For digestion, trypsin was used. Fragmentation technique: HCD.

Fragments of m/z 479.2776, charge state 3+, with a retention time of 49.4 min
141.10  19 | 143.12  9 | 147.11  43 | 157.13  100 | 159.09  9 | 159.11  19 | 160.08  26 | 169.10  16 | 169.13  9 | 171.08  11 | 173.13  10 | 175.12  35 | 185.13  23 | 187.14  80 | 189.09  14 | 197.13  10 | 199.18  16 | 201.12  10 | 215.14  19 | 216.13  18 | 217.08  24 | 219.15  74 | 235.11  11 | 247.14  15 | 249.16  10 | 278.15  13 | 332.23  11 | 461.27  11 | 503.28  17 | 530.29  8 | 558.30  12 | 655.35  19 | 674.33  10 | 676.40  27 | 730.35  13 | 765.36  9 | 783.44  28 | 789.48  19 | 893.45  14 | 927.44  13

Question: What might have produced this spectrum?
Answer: ALFVSELSKEGKK
How sure: confident, 99%

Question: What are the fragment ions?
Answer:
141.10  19 none | 143.12  9 none | 147.11  43 y1 | 157.13  100 a2 | 159.09  9 none | 159.11  19 none | 160.08  26 none | 169.10  16 none | 169.13  9 none | 171.08  11 none | 173.13  10 none | 175.12  35 none | 185.13  23 b2 | 187.14  80 none | 189.09  14 none | 197.13  10 none | 199.18  16 none | 201.12  10 none | 215.14  19 none | 216.13  18 none | 217.08  24 none | 219.15  74 none | 235.11  11 none | 247.14  15 none | 249.16  10 none | 278.15  13 none | 332.23  11 y3 | 461.27  11 y4 | 503.28  17 y9^2 | 530.29  8 none | 558.30  12 none | 655.35  19 none | 674.33  10 none | 676.40  27 y6 | 730.35  13 none | 765.36  9 none | 783.44  28 none | 789.48  19 y7 | 893.45  14 none | 927.44  13 none

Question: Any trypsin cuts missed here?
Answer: Number missed: 2, directly after K9 and K12.

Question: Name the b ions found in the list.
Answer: b2.